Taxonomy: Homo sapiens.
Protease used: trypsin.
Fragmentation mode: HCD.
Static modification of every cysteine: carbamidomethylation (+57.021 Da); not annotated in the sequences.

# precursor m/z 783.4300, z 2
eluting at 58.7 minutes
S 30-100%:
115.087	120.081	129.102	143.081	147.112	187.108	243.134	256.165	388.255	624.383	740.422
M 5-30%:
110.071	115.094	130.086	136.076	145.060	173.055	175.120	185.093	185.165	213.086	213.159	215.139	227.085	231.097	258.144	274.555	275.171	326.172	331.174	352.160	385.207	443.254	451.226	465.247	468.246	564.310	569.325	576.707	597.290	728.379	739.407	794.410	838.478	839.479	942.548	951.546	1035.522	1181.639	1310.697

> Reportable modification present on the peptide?
Yes. Modification(s): carbamylation on the N-terminus.

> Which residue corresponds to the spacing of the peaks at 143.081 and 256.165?
Observed difference: 113.084. Matching residue: leucine or isoleucine (L/I). Residue mass: 113.084.

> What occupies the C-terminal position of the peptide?
K, lysine.

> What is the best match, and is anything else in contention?
[Carbamyl]-VLETELVDHVLQK
Estimated probability: 99%

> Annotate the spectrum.
110.071 imm(H), 115.087 a1, 129.102 y1-H2O, 130.086 y1-NH3, 143.081 b1, 147.112 y1, 185.165 int LV-CO, 213.086 int ET-H2O, 213.159 int LV, 215.139 int LE-CO, 231.097 int ET, 243.134 int LE, 256.165 b2, 258.144 y2-NH3, 275.171 y2, 352.160 int VDH, 385.207 b3, 388.255 y3, 465.247 int LVDH, 468.246 b4-H2O, 597.290 b5-H2O, 624.383 y5, 728.379 b6, 739.407 y6, 838.478 y7, 839.479 y7 iso1, 1181.639 y10, 1310.697 y11

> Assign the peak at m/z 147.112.
Peak m/z 147.112 -> y1: the last residue (K), charge 1+.